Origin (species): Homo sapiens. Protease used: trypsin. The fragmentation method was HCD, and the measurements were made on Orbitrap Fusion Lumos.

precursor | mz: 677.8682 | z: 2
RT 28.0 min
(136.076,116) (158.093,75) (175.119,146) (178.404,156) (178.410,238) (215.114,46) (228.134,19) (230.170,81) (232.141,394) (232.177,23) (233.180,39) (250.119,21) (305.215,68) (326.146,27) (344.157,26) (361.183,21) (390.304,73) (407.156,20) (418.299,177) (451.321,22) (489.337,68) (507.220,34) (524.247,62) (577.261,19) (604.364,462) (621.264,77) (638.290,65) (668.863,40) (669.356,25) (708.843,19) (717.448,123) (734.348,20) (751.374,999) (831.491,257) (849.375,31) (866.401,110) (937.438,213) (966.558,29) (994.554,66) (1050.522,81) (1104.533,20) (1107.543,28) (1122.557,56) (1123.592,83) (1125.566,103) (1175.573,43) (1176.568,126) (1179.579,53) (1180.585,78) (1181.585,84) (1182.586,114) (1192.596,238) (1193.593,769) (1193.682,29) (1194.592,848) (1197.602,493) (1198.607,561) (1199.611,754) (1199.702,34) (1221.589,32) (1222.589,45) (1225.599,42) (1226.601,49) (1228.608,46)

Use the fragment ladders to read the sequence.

The 2+ precursor at m/z 677.8682 corresponds to a neutral mass of 1353.722 Da.

From a start of water plus a proton (19.018), the y ions read from the C-terminal end:
y1 175.119: +156.101 = R
y2 232.141: +57.022 = G
y3 361.183: +129.042 = E
y4 524.247: +163.064 = Y
y5 638.290: +114.043 = N
y6 751.374: +113.084 = L/I
y7 866.401: +115.027 = D
y8 937.438: +71.037 = A
Taking the last y ion from MH+ leaves 417.29 = L/I with the terminal +304.21

b-ion ladder, read starting at the N-terminus, from a single proton (1.007):
b1 418.299: +417.292 = L/I with the terminal +304.21
b2 489.337: +71.038 = A
b3 604.364: +115.027 = D
b4 717.448: +113.084 = L/I
b5 831.491: +114.043 = N
b6 994.554: +163.063 = Y
b7 1123.592: +129.038 = E
From the last b ion to the whole peptide (MH+ - H2O): 213.13 = a gap that may be G + R, or N + V (this step gives no order)

(+304.21)-LADINYEGR is the matched peptide, and its calculated mass is 1353.721 Da. The masses do not tell L from I, so that choice is not read from the ladders.

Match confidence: 99%
Ion assignments: 175.119 y1; 232.141 y2; 361.183 y3; 524.247 y4; 638.290 y5; 751.374 y6; 866.401 y7; 937.438 y8; 418.299 b1; 489.337 b2; 604.364 b3; 717.448 b4; 831.491 b5; 994.554 b6; 1123.592 b7; 158.093 y1-17; 215.114 y2-17; 344.157 y3-17; 507.220 y4-17; 621.264 y5-17; 734.348 y6-17; 849.375 y7-17; 390.304 a1; 966.558 a6; 668.863 precursor-18^2; 669.356 precursor-17^2; 228.134 internal-IN; 407.156 internal-NYE; 136.076 imm. Y; 305.215 intact tag